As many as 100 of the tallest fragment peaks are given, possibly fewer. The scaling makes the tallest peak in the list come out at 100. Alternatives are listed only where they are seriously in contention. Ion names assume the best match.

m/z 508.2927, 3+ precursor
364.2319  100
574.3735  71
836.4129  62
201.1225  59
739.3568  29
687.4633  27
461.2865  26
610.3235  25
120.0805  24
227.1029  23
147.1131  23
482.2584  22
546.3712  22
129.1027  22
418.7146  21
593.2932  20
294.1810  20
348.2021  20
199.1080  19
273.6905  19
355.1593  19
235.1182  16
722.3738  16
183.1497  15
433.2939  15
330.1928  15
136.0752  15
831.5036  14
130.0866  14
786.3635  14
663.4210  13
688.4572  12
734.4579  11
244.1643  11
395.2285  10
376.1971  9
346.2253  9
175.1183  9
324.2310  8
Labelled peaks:
m/z 147.1131: y1
m/z 294.1810: y2
m/z 395.2285: y3
m/z 482.2584: y4
m/z 610.3235: y5
m/z 739.3568: y6
m/z 836.4129: y7
m/z 418.7146: y7++
m/z 364.2319: b3
m/z 461.2865: b4
m/z 574.3735: b5
m/z 687.4633: b6
m/z 129.1027: y1-H2O
m/z 130.0866: y1-NH3
m/z 593.2932: y5-NH3
m/z 346.2253: b3-H2O
m/z 433.2939: a4
m/z 199.1080: PE-CO internal
m/z 227.1029: PE internal
m/z 235.1182: HP internal
m/z 348.2021: LHP internal
m/z 355.1593: PEQ internal
m/z 120.0805: imm(F)
Plausible peptides:
#1 LLHPIIPEQSTFK [near certain]
Chemical formula: C72H115N17O19 | Calculated mass: 1521.8555 Da | Intensity explained: 71% | Backbone bonds with an ion: 10 of 12 | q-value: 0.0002 | Protein: Protein SGT1 homolog (Sugt1, B0BN85) | Residues: 195-207

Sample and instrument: The sample derives from Rattus norvegicus. Conditions of this sample: material: neonatal cardiomyocyte and sympathetic neuron co-culture cells; treatment: co-culture with sympathetic stellate neurons. Proteins were cut into peptides with trypsin. The instrument used was Q Exactive.